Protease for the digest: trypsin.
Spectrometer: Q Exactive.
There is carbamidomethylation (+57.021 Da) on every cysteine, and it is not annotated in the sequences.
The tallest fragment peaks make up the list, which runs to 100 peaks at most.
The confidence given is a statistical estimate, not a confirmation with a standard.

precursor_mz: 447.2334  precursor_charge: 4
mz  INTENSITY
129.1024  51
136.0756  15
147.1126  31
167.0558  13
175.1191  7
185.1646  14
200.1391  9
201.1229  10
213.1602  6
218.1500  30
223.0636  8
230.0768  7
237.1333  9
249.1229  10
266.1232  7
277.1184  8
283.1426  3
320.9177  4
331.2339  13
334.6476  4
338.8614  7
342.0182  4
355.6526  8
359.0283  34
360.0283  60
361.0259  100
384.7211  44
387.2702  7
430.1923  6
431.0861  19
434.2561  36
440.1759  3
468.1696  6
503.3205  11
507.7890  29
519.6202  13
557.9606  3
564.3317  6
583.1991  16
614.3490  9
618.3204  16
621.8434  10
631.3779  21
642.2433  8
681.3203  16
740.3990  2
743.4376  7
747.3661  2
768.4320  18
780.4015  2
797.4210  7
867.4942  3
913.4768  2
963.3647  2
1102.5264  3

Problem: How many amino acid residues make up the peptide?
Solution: Length: 16 residues.

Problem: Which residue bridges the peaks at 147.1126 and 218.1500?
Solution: A gap of 71.0374 fits alanine (A), residue mass 71.0371.

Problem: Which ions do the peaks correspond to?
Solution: [(129.10, "y1-H2O"), (147.11, "y1"), (200.14, "y2-H2O"), (201.12, "y2-NH3"), (218.15, "y2"), (230.08, "b2"), (331.23, "y3"), (338.86, "y9+++"), (384.72, "y7++"), (430.19, "int. DGEK"), (434.26, "y8++"), (503.32, "y5"), (507.79, "y9++"), (519.62, "y14+++"), (557.96, "y15+++"), (564.33, "y10++"), (614.35, "y6-NH3"), (621.84, "y11++"), (631.38, "y6"), (642.24, "b6-NH3"), (768.43, "y7"), (867.49, "y8")]

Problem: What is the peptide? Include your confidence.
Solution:
1. NDGEKDIFVHQTAIAK | 0.99

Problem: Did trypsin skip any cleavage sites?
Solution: Missed sites: 1, after K5.